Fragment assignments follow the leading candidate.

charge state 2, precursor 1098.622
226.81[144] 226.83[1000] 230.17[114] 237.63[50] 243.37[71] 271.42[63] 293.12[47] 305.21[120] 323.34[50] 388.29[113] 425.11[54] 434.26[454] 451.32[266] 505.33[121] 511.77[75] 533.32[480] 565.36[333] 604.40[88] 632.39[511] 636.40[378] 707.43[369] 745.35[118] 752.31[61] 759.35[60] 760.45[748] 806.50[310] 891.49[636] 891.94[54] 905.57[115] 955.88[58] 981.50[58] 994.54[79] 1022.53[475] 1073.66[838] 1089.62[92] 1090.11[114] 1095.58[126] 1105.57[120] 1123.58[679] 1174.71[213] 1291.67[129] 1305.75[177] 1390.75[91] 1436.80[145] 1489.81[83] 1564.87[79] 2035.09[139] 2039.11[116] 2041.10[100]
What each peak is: [(451.32, "y1 +K(tmtpro)"), (565.36, "y2 +N"), (636.40, "y3 +A"), (707.43, "y4 +A"), (806.50, "y5 +V"), (905.57, "y6 +V"), (1073.66, "y8 +PA"), (1174.71, "y9 +T"), (1305.75, "y10 +M"), (1436.80, "y11 +M"), (434.26, "b1 +(tmtpro)-E"), (533.32, "b2 +V"), (632.39, "b3 +V"), (760.45, "b4 +Q"), (891.49, "b5 +M"), (1022.53, "b6 +M"), (1123.58, "b7 +T"), (1291.67, "b9 +PA"), (1390.75, "b10 +V"), (1489.81, "b11 +V"), (1105.57, "b7-H2O"), (505.33, "a2"), (604.40, "a3"), (994.54, "a6"), (1095.58, "a7"), (1089.62, "precursor-H2O^2"), (1090.11, "precursor-NH3^2"), (305.21, "whole tag")]
Peptide matches:
1) (tmtpro)-EVVQMMTPAVVAANK(tmtpro) (prob. 99%)
Modified residues: a TMTpro tag on the N-terminus and a TMTpro tag on K15
Theoretical neutral mass: 2195.2303 Da
Backbone bonds with an ion: 13 of 14
From protein: Electron transfer flavoprotein subunit beta (etfB, Q6MRQ2)
Position in protein: 166-180
Taxon: Bdellovibrio bacteriovorus
Residues the ladder does not order: P8-A9

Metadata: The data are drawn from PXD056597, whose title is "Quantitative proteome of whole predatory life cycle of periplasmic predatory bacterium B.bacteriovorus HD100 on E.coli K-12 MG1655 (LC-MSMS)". Taxon: Bdellovibrio bacteriovorus HD100. Conditions of this sample: strain: HD100 and K-12 MG1655; material: cell pellet; genotype: wild type; medium: Ca/HEPES buffer. Enzymatic digestion was performed using trypsin. What were the spectra measured on? Orbitrap Fusion Lumos.